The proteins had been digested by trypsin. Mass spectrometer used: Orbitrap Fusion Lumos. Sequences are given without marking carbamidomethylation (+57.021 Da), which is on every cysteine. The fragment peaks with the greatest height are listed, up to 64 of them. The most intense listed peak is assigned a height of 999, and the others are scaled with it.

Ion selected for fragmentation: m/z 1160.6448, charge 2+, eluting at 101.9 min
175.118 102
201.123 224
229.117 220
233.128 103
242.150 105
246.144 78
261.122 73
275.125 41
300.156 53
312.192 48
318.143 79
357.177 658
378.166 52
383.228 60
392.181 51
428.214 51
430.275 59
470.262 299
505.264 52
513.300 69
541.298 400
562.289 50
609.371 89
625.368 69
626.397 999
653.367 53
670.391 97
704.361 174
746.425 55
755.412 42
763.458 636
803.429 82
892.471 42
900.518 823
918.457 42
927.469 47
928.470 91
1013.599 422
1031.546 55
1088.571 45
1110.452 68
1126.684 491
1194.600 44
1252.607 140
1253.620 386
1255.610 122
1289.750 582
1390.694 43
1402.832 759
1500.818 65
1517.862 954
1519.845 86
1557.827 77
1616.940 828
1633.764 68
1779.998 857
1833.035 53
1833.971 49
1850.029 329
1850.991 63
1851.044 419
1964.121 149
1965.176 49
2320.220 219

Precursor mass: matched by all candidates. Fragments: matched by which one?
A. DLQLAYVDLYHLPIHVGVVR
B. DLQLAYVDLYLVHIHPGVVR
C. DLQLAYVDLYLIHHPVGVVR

The answer is DLQLAYVDLYLIHHPVGVVR, option C. Matching b and y ions: 19 for A, 20 for B and 24 for C.

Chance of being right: 99%
Marked peaks: y6 (626.40) | y13 (1517.86) | y15 (1780.00) | y14 (1616.94) | y8 (900.52) | y12 (1402.83) | b3 (357.18) | y7 (763.46) | y11 (1289.75) | y10 (1126.68) | y9 (1013.60) | y16 (1851.04) | b5 (541.30) | b4 (470.26) | a2 (201.12) | b2 (229.12) | b6 (704.36) | y17 (1964.12) | internal LQ (242.15) | y1 (175.12) | y6-NH3 (609.37) | b7 (803.43) | b13 (1557.83) | a5 (513.30) | y13-NH3 (1500.82) | y4 (430.28) | y7-NH3 (746.43) | b9 (1031.55) | y16-H2O (1833.04) | internal DLYL (505.26) | internal YVD (378.17) | internal DLY (392.18) | b10 (1194.60) | b8 (918.46) | internal HH (275.13)